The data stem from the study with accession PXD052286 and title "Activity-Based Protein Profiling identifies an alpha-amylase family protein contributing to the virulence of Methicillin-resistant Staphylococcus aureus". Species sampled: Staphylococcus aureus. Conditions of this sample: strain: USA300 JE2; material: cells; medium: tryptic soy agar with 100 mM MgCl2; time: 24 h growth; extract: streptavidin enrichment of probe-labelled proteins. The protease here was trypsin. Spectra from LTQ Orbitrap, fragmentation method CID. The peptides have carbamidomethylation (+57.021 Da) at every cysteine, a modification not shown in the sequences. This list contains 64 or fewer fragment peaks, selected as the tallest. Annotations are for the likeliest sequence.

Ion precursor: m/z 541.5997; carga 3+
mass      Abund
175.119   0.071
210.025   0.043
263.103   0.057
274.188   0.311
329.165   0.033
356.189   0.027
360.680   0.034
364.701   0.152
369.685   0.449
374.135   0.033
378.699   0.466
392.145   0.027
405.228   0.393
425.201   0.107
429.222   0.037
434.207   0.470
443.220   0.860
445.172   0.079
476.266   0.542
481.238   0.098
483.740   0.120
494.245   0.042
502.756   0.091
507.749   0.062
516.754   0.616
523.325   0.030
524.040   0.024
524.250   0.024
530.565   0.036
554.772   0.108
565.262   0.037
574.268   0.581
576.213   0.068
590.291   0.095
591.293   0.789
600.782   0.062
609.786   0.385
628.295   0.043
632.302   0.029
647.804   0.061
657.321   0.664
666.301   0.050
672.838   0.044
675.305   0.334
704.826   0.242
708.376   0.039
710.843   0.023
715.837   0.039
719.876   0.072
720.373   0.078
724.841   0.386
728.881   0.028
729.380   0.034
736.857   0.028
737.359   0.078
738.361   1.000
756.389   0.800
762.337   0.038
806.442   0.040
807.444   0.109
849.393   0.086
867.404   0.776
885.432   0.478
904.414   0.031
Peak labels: 175.119 y1 | 263.103 FD internal | 274.188 y2 | 329.165 b6++ | 360.680 y6-H2O++ | 369.685 y6++ | 374.135 EFD-H2O internal | 378.699 b7++ | 392.145 EFD internal | 405.228 y3 | 425.201 y7-H2O++ | 434.207 y7++ | 443.220 b8++ | 476.266 y4 | 483.740 y8++ | 507.749 b9-H2O++ | 516.754 b9++ | 565.262 b10-H2O++ | 574.268 b10++ | 591.293 y5 | 600.782 b11-H2O++ | 609.786 b11++ | 657.321 b6 | 666.301 b12-H2O++ | 675.305 b12++ | 715.837 b13-H2O++ | 724.841 b13++ | 738.361 y6 | 756.389 b7 | 849.393 y7-H2O | 867.404 y7 | 885.432 b8
Matches:
#1 KQDGDLVEFDAMVR, 99%
Modifications: none | Calculated monoisotopic mass: 1621.7770 Da | Precursor error: +0.2 ppm | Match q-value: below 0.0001 | Organism: Staphylococcus aureus | Stretches of unproven order: K1-L6